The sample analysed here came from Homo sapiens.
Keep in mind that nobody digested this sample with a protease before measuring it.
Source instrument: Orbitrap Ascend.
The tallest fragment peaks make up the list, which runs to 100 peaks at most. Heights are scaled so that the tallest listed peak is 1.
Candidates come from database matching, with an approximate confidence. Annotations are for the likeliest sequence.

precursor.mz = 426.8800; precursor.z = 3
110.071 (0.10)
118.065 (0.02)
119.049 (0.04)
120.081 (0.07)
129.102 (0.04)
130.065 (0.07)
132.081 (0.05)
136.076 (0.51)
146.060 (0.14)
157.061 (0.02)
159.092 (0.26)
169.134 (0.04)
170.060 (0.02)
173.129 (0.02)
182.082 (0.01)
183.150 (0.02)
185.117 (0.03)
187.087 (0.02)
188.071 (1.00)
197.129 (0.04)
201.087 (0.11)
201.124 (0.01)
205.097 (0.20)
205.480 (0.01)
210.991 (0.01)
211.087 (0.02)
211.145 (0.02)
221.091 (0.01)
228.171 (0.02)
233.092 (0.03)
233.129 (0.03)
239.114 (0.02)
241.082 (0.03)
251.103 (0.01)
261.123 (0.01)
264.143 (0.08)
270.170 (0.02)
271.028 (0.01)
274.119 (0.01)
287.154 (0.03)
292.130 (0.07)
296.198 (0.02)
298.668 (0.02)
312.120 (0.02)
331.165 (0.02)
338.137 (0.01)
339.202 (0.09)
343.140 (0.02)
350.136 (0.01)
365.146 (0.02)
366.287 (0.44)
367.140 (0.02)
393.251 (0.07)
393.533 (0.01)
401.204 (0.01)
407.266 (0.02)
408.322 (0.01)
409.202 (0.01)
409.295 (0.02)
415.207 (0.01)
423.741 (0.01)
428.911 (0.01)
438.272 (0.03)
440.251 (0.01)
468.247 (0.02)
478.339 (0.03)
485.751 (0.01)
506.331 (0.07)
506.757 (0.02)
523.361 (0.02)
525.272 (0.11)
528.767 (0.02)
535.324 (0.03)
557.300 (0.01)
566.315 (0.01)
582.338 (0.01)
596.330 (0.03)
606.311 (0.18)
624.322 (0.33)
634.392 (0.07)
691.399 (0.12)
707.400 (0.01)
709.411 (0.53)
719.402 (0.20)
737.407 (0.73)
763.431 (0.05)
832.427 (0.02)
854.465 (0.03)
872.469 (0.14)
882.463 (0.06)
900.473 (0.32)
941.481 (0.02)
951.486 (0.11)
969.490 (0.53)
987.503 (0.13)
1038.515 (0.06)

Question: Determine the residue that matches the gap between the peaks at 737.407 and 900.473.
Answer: The gap is 163.066, which matches tyrosine (Y), residue mass 163.063.

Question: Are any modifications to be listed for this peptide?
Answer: The answer is no.

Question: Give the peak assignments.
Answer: y1 +W 205.097, y2 +S 292.130, b2 +HT 239.114, b6 624.322, b7 +I 737.407, b8 +Y 900.473, b9 +S 987.503, y1-H2O 187.087, y2-H2O 274.119, b6-H2O 606.311, b7-H2O 719.402, b8-H2O 882.463, b9-H2O 969.490, b10-H2O²⁺ 528.767, a6 596.330, a7 709.411, int SI-CO 173.129, int SI 201.124, int YS-H2O 233.092, int YS 251.103, int YSS 338.137, imm(H) 110.071, imm(Y) 136.076, imm(W) 159.092

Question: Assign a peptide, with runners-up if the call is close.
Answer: HTRAASIYSSW (0.99)